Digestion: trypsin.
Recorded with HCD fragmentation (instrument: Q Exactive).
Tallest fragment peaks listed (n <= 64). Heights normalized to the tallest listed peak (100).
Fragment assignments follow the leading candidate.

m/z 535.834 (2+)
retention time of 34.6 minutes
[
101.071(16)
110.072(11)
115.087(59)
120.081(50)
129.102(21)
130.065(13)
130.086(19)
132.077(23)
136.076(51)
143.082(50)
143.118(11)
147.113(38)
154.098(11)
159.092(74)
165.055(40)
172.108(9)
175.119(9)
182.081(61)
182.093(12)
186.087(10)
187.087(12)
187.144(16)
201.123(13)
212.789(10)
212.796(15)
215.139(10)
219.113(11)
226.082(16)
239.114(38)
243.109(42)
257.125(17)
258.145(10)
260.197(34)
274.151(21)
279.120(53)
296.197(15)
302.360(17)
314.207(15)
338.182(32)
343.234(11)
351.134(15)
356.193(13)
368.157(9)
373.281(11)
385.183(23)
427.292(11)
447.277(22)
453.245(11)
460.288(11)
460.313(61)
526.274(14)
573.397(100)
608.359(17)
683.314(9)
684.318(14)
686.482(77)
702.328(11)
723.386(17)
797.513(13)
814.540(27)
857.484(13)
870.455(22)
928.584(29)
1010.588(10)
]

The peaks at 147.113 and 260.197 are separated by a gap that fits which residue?
That is a gap of 113.084, so it matches leucine or isoleucine (L/I) (residue mass 113.084).

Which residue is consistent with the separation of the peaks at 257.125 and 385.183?
The gap comes to 128.058. The residue that fits is glutamine (Q), residue mass 128.059.

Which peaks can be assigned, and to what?
ion	m/z
y1	147.113
y2	260.197
y3	373.281
y4	460.313
y5	573.397
y6	686.482
y7	814.540
y8	928.584
b2	143.082
b3	257.125
b4	385.183
y1-H2O	129.102
y1-NH3	130.086
y7-NH3	797.513
b3-H2O	239.114
b4-NH3	368.157
a2	115.087
int(IIS-H2O)	296.197
int(IIS)	314.207
int(NQI)	356.193
int(IISI)	427.292
Q immonium	101.071

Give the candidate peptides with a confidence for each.
AANQIISILK
Match confidence: 99%

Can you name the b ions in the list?
b2, b3 and b4.

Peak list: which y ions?
y1, y2, y3, y4, y5, y6, y7 and y8.

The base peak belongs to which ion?
The signal at m/z 573.397 corresponds to y5, namely the last 5 residues (ISILK), charge 1+.

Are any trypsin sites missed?
It has none.